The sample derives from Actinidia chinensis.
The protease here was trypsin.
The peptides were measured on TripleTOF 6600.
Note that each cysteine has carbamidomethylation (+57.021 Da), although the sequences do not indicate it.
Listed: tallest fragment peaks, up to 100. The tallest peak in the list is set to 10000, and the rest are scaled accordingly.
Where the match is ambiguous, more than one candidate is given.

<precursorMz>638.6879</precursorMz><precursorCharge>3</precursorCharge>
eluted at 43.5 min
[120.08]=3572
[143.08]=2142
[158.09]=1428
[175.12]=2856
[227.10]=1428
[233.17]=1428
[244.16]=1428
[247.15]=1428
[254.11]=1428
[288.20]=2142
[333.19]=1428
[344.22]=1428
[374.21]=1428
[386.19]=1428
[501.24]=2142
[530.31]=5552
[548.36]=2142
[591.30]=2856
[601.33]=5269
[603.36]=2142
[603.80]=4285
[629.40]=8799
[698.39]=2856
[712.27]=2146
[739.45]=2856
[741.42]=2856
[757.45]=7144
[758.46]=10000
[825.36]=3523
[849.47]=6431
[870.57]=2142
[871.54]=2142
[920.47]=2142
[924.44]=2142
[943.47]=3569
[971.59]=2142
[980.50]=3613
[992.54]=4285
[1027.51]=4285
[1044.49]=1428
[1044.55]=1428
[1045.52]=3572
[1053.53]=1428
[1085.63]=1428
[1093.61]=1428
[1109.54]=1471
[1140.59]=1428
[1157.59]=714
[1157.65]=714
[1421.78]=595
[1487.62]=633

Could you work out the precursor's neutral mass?
Applying (m/z − 1.00728) × 3 yields 1913.042 Da.

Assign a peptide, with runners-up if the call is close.
  LPYLNPMNTLQVEILR	firm, 99%

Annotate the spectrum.
158.09 y_1-17, 175.12 y_1, 288.20 y_2, 374.21 b_3, 601.33 b_5, 629.40 y_5, 698.39 b_6, 739.45 y_6-18, 757.45 y_6, 943.47 b_8, 971.59 y_8, 1085.63 y_9, 1140.59 b_10-17, 1157.59 b_10

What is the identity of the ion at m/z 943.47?
m/z 943.47 is identified as b_8, representing the first 8 residues (LPYLNPMN), charge 1+.